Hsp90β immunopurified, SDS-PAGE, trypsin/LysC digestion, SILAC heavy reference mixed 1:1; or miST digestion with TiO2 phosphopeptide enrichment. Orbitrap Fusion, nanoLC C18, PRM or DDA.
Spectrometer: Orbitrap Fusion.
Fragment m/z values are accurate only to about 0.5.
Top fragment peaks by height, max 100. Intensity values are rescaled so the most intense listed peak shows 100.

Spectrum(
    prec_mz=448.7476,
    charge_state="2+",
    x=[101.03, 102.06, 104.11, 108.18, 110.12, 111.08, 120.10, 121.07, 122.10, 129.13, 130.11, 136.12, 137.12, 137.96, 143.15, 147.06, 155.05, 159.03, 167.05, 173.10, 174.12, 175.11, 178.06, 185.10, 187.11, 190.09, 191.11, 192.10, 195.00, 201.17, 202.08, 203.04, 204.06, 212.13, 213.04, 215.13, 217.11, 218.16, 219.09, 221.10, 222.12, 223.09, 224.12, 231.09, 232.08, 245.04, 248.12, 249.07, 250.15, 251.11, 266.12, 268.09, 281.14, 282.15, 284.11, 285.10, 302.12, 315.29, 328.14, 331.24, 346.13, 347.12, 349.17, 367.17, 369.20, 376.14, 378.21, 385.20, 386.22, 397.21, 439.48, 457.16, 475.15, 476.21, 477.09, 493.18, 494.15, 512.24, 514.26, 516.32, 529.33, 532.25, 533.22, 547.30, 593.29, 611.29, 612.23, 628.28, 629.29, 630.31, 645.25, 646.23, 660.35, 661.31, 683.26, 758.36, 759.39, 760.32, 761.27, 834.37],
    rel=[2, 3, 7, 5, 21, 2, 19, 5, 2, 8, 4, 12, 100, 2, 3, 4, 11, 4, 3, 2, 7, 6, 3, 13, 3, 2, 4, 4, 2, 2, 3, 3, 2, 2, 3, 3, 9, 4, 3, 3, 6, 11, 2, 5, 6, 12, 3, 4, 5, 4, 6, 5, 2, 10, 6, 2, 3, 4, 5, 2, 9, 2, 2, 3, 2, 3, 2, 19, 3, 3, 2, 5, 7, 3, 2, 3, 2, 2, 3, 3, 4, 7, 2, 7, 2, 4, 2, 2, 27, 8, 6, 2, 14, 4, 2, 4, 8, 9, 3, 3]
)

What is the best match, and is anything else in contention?
K[Label:13C(6)15N(2)]MPFTEK[Label:13C(6)15N(2)]
Match probability: 99%
Other candidates: none close

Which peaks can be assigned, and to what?
120.10 -> Imm-F, 137.12 -> y1-H2O, 155.05 -> y1, 250.15 -> b2-H2O, 266.12 -> y2-H2O, 268.09 -> b2, 284.11 -> y2, 367.17 -> y3-H2O, 385.20 -> y3, 386.22 -> y3 M+1, 512.24 -> b4, 514.26 -> y4-H2O, 532.25 -> y4, 533.22 -> y4 M+1, 611.29 -> y5-H2O, 629.29 -> y5, 630.31 -> y5 M+1, 760.32 -> y6, 761.27 -> y6 M+1

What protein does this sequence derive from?
X-ray repair cross-complementing protein 6 (XRCC6, P12956), residues 445 to 451.

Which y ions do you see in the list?
y1, y2, y3, y4, y5 and y6.